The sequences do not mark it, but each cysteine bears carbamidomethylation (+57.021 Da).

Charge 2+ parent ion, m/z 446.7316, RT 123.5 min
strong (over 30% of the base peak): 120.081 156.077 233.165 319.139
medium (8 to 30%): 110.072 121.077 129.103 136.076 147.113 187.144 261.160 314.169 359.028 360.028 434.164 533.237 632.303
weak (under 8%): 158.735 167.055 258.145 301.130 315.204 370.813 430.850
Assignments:
156.077,y1 +H
319.139,y2 +Y
434.164,y3 +D
533.237,y4 +V
632.303,y5 +V
261.160,b2 +LF
301.130,y2-H2O
233.165,a2
314.169,internal VVD
110.072,Imm-H
120.081,Imm-F
136.076,Imm-Y
Top hit: LFVVDYH
Assignment confidence: 99%
Alternative assignments: none
Modified residues: none | Monoisotopic mass: 891.4491 Da | Error: -0.5 ppm | Explained intensity: 77% | Bonds covered: 5 of 6 | Termini: one end was not made by the enzyme | Stretches of unproven order: L1-F2

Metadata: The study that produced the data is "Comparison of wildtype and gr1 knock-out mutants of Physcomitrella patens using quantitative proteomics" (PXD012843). The sample material stems from Physcomitrium patens. Protease for the digest: trypsin. The fragmentation method was HCD, and the measurements were made on Q Exactive.